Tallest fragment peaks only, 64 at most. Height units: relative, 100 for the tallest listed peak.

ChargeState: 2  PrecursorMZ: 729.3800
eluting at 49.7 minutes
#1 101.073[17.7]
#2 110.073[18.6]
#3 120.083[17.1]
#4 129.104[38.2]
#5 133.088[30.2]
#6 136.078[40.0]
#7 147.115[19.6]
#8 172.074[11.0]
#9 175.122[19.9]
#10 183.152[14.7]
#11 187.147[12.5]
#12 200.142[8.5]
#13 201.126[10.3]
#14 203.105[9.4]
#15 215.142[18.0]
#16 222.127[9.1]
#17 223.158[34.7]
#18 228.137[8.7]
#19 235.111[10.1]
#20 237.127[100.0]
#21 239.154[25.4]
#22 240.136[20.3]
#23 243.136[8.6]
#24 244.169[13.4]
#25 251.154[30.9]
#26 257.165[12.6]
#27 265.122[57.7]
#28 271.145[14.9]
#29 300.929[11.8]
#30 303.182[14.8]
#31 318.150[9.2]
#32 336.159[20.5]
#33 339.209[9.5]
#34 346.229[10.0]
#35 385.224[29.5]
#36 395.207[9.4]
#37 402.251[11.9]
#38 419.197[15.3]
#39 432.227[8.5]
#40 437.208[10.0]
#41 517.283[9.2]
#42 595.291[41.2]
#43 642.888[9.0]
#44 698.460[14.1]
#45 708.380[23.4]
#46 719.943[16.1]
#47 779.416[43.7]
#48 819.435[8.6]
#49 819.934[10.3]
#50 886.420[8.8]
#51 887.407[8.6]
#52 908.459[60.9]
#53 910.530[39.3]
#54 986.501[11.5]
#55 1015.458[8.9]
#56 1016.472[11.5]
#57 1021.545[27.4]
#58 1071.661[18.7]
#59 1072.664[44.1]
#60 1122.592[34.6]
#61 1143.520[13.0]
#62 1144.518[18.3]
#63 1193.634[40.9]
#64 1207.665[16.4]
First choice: TYATLEAIYEQR
Posterior probability: 99%
Not ruled out: n/a
Precursor mass error: +17.6 ppm | Protein's organism: Brochothrix thermosphacta | Measured neutral mass: 1456.745 Da | Residues whose order the peaks leave open: T1-Y2
Ions assigned: y1 at 175.122; y2 at 303.182; y3 at 432.227; y4 at 595.291; y5 at 708.380; y6 at 779.416; y7 at 908.459; y8 at 1021.545; y9 at 1122.592; y10 at 1193.634; b2 at 265.122; b3 at 336.159; b4 at 437.208; b3-H2O at 318.150; b4-H2O at 419.197; a2 at 237.127; TL-CO internal at 187.147; TL internal at 215.142; YA internal at 235.111; LE internal at 243.136; Imm-Q at 101.073; Imm-Y at 136.078

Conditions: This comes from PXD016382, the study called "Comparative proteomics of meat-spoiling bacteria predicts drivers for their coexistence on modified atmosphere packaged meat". Experimental condition: material: bacterial cells; medium: meat simulation medium; time: exponential growth phase. Protease used: trypsin. Precursors were fragmented using HCD; instrument: Q Exactive HF-X.